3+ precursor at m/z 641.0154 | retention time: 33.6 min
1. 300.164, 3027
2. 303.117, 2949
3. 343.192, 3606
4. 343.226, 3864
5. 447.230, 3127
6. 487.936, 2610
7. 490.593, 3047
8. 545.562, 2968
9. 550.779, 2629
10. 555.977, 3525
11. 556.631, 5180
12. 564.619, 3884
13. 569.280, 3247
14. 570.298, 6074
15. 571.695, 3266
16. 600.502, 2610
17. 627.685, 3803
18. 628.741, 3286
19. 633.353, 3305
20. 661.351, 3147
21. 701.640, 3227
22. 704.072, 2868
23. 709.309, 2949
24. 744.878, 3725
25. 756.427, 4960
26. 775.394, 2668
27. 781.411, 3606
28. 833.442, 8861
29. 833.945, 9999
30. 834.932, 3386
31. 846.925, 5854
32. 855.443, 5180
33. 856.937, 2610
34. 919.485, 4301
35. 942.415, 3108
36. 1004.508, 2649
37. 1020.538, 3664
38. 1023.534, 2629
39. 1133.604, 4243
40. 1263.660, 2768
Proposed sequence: LVFGAK[+43.0058]EITYGNNKPVK
Posterior probability: 25%
Alternatives: [+43.0058]-LVFGAKEITYGNNKPVK (prob. 10%)
These differ only in where the modification sits.
Precursor neutral mass: 1920.024 Da
Marked peaks for the leading candidate:
y7 756.427
y14++ 781.411
y8 919.485
y9 1020.538

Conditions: The sample: organism: Macaca fascicularis; material: sperm. Enzyme: trypsin. Instrument of acquisition: timsTOF Pro.